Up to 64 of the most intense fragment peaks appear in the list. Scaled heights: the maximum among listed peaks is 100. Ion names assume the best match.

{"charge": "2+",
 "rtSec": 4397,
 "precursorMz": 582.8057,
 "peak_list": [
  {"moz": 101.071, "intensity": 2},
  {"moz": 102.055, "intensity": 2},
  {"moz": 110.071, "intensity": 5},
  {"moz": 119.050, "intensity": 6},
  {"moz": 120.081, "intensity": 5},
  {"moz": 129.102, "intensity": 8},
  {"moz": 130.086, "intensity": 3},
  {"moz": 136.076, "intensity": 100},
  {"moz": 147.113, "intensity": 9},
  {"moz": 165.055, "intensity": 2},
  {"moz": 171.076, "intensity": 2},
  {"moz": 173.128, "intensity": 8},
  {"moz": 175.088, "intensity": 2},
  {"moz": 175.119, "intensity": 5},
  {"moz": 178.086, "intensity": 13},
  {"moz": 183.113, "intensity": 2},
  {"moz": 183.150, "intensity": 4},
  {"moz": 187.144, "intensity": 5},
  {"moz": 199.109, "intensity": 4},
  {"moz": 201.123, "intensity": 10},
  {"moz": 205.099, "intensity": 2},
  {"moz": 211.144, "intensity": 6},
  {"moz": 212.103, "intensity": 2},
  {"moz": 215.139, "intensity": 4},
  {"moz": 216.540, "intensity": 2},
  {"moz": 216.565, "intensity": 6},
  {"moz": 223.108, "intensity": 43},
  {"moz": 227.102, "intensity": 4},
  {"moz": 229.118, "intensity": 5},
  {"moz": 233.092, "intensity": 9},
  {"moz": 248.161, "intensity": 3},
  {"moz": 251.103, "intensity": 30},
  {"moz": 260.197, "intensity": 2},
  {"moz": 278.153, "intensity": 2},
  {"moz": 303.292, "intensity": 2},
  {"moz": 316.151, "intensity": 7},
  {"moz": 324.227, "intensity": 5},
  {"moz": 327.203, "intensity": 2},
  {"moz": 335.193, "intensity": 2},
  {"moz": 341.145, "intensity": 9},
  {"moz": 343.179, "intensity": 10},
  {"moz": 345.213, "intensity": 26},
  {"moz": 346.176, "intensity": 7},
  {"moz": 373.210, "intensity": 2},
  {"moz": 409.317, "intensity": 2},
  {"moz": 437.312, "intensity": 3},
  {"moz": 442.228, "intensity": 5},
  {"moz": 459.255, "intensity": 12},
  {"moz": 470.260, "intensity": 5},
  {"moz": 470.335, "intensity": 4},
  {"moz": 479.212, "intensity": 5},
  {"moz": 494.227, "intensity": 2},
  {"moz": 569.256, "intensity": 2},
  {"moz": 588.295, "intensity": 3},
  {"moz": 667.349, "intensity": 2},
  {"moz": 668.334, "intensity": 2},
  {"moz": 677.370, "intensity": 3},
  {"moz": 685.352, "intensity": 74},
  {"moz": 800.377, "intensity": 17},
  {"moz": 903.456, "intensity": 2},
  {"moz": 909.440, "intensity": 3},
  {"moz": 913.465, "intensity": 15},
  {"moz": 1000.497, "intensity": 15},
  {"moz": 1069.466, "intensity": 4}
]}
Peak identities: 175.12 (y1), 677.37 (y5), 171.08 (b2-H2O), 101.07 (imm Q), 102.06 (imm E), 120.08 (imm F)
Best match: TSAEVFQVQR [tentative]
Further peaks fit a co-eluting peptide: YSLDPENPTK [z=2] - 147.11 (y1), 248.16 (y2), 251.10 (b2), 345.21 (y3), 459.26 (y4), 479.21 (b4), 588.30 (y5), 685.35 (y6), 800.38 (y7), 913.47 (y8), 1000.50 (y9)

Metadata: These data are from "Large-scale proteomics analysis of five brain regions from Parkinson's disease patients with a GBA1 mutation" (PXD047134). Organism: Homo sapiens. Experimental condition: material: brain tissue; clinical group: control. The enzyme used for digestion was trypsin. Instrument and fragmentation method: Q Exactive HF, HCD.